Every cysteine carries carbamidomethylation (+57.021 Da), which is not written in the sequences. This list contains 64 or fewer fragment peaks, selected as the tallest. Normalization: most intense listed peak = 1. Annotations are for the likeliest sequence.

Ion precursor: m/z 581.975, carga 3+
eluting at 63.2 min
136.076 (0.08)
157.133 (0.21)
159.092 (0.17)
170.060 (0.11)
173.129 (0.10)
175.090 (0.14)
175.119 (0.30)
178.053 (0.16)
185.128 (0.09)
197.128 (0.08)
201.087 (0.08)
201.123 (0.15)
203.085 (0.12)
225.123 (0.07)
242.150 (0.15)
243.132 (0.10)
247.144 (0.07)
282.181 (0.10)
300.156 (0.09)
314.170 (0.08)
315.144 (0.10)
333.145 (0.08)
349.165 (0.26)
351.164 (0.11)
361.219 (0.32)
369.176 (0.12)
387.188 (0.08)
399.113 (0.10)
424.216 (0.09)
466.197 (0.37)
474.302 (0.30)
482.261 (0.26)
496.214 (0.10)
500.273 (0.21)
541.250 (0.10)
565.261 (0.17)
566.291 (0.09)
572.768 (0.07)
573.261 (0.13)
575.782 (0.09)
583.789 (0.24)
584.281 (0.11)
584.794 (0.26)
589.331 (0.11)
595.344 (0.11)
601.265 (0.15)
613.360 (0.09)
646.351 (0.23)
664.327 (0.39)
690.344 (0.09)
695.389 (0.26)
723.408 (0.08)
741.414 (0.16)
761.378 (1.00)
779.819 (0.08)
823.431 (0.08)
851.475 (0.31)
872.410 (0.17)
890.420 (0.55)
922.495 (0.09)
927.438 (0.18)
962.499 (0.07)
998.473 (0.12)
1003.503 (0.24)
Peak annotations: 173.13 a2 | 175.12 y1 | 201.09 internal-AE | 201.12 b2 | 225.12 internal-EI-H2O | 242.15 internal-IQ | 243.13 internal-EI | 282.18 b3-H2O | 300.16 internal-VAE | 314.17 internal-AEI | 361.22 y3 | 387.19 internal-SVAE | 474.30 y4 | 482.26 b5-H2O | 500.27 b5 | 566.29 y10²⁺ | 589.33 y5 | 595.34 b6-H2O | 613.36 b6 | 646.35 y6 | 723.41 b7-H2O | 741.41 b7 | 761.38 y7 | 872.41 y8-H2O | 890.42 y8 | 1003.50 y9
Best candidate: LSVAEIQLEN(+0.98)GDISVR
Confidence: 0.99
Alternative assignments: none close
Mods: deamidation on N10
Chemical formula: C74H126N20O28
Calculated monoisotopic mass: 1742.9050 Da
Matched intensity: 48%
Bonds covered: 11 of 15
Protein match: Phycobiliprotein ApcE (apcE, Q55544)
Location: 561-576
Organism: Synechocystis sp.

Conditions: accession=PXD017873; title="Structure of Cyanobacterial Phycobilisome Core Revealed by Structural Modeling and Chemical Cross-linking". Sample: Synechocystis sp. PCC 6803 substr. GT-S. The study aims to model the structure of the cyanobacterial phycobilisome core and its coupling to the photosystems. Isolated phycobilisome core preparations were cross-linked with an isotope-coded cross-linker, and the cross-links were identified by mass spectrometry. The cross-link restraints were combined with homology modeling. Recorded for this sample: treatment: BS3 chemical cross-linking. Digest: trypsin. Mass spectrometer: Q Exactive HF.